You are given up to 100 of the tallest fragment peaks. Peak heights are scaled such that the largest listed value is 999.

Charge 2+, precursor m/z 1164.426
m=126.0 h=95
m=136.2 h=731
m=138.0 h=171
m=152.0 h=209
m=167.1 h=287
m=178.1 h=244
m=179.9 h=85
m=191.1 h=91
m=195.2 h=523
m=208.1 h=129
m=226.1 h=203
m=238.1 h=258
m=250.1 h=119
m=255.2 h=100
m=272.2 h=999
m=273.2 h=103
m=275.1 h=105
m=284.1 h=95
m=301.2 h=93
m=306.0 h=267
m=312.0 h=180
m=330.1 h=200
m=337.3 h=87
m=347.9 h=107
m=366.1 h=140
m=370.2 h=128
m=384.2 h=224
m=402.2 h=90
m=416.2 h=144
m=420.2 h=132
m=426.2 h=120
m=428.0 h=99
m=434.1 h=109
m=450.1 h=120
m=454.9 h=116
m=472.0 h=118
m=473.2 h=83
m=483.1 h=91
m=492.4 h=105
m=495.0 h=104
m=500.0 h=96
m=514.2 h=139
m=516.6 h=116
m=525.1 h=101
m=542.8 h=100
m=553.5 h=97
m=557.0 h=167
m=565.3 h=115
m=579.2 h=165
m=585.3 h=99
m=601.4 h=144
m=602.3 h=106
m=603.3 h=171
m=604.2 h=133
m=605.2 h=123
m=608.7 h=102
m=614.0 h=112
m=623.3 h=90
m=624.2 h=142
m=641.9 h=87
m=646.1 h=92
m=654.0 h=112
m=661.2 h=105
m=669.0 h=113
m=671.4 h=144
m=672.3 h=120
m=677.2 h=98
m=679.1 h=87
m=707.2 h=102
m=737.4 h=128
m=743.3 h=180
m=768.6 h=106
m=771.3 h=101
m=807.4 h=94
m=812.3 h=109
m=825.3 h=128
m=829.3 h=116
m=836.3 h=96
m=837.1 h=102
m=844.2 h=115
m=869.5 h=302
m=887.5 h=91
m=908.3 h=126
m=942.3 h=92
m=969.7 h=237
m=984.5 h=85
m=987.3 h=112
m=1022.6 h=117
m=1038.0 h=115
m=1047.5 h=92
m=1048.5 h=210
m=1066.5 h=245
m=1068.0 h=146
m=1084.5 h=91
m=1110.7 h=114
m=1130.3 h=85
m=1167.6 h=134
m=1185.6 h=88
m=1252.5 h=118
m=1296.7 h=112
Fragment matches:
mz,ion
167.1,a2
195.2,b2
255.2,y2-NH3
272.2,y2
384.2,y3-NH3
450.1,b5
601.4,y5
707.2,b8
743.3,y7
812.3,y8-H3PO4
836.3,b9
869.5,y9-H3PO4
984.5,y10-H3PO4
1022.6,b11
Best match: GHPSAGAEEEGGS[Phospho]DGS[Phospho]AAEAEPR
Confidence in the match: secure
Mods: phosphorylation on S13 and phosphorylation on S16
Formula: C85H132N28O45P2
Intensity explained: 23%
Cleavages seen: 8 of 22
Source protein: Eukaryotic translation initiation factor 3 subunit B (Eif3b, Q8JZQ9)
Residues: 108-130
Organism: Mus musculus

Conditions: The sample material stems from Mus musculus. Instrument: Orbitrap Fusion Lumos. Low-resolution MS/MS; allow 0.5 m/z on fragment masses.